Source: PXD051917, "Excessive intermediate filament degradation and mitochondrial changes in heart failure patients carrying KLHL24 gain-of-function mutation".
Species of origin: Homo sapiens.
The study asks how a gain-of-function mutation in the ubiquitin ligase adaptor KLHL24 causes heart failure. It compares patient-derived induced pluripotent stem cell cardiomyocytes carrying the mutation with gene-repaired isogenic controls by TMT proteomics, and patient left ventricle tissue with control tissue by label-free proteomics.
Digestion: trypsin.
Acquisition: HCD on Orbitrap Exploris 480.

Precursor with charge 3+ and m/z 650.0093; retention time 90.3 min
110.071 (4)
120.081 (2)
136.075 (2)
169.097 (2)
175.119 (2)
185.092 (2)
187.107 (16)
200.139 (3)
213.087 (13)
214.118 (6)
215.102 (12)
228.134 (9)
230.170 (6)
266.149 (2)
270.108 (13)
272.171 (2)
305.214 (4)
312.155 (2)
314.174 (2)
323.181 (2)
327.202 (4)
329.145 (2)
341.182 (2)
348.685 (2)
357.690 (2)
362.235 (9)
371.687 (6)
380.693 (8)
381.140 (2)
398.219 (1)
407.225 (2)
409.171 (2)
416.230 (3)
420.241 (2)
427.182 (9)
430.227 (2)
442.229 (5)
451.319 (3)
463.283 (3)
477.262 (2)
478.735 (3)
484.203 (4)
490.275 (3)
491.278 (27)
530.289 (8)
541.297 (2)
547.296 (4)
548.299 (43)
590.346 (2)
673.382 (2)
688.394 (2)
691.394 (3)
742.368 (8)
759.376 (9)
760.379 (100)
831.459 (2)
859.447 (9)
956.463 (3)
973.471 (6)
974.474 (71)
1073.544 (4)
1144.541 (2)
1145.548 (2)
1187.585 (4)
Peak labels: {"175.119": "y1 +R", "272.171": "y2 +P", "1144.541": "y10", "420.241": "b1 +(tmtpro)-D", "477.262": "b2 +G", "590.346": "b3 +I", "691.394": "b4 +T", "673.382": "b4-H2O", "305.214": "intact tag", "1145.548": "y10 isotope"}
Sequence: (tmtpro)-DGITLPSEQC(cam)SALPR (0.65); or (tmtpro)-GPGEDVDLFDM(ox)K(tmtpro) as its M+1 isotope (0.05)
The fragments do not clearly separate these candidates.